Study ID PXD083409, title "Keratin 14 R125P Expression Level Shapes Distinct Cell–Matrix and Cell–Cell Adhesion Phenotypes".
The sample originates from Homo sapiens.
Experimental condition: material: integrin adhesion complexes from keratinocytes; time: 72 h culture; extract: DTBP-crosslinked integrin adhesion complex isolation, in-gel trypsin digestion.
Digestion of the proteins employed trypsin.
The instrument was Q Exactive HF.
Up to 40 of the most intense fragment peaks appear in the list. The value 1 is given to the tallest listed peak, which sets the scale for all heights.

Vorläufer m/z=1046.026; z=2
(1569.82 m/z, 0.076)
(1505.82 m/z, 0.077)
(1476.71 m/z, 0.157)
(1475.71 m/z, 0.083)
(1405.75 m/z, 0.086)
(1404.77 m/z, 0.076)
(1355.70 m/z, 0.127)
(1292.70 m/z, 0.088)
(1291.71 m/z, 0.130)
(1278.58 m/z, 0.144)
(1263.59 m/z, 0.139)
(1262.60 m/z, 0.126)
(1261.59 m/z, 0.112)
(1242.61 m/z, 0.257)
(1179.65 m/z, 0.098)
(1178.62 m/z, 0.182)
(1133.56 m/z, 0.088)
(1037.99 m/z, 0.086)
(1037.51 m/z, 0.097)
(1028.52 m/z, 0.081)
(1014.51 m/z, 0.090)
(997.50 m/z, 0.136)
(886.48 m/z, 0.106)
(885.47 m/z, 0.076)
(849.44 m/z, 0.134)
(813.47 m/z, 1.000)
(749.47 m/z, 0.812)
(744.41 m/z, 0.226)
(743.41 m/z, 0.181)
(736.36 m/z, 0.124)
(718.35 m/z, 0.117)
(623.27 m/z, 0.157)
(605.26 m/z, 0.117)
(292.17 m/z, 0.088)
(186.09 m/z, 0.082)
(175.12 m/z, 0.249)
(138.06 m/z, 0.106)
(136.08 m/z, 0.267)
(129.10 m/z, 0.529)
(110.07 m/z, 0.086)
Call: DDYKTLINAEDPPM[Oxidation]VVVR (prob. 90%)
Elemental formula: C91H147N23O31S; Intensity explained: 58%; Backbone bonds with an ion: 6 of 17; Protein match: Ras GTPase-activating-like protein IQGAP1 (IQGAP1, P46940); Protein positions: 853-870; Organism: Homo sapiens; Precursor neutral mass: 2090.037 Da; Residues the ladder does not order: D1-K4, N8-D11, P12-V17
Peak labels:
(1569.82 m/z, 0.076) <y14>
(1505.82 m/z, 0.077) <none>
(1476.71 m/z, 0.157) <none>
(1475.71 m/z, 0.083) <none>
(1405.75 m/z, 0.086) <none>
(1404.77 m/z, 0.076) <none>
(1355.70 m/z, 0.127) <y12>
(1292.70 m/z, 0.088) <none>
(1291.71 m/z, 0.130) <none>
(1278.58 m/z, 0.144) <b11>
(1263.59 m/z, 0.139) <none>
(1262.60 m/z, 0.126) <none>
(1261.59 m/z, 0.112) <none>
(1242.61 m/z, 0.257) <y11>
(1179.65 m/z, 0.098) <none>
(1178.62 m/z, 0.182) <y11-CH4SO>
(1133.56 m/z, 0.088) <none>
(1037.99 m/z, 0.086) <none>
(1037.51 m/z, 0.097) <p-NH3 2+>
(1028.52 m/z, 0.081) <none>
(1014.51 m/z, 0.090) <none>
(997.50 m/z, 0.136) <none>
(886.48 m/z, 0.106) <none>
(885.47 m/z, 0.076) <none>
(849.44 m/z, 0.134) <b7>
(813.47 m/z, 1.000) <y7>
(749.47 m/z, 0.812) <y7-CH4SO>
(744.41 m/z, 0.226) <none>
(743.41 m/z, 0.181) <none>
(736.36 m/z, 0.124) <b6>
(718.35 m/z, 0.117) <b6-H2O>
(623.27 m/z, 0.157) <b5>
(605.26 m/z, 0.117) <b5-H2O>
(292.17 m/z, 0.088) <internal-YK>
(186.09 m/z, 0.082) <internal-NA>
(175.12 m/z, 0.249) <y1>
(138.06 m/z, 0.106) <none>
(136.08 m/z, 0.267) <imm. Y>
(129.10 m/z, 0.529) <none>
(110.07 m/z, 0.086) <none>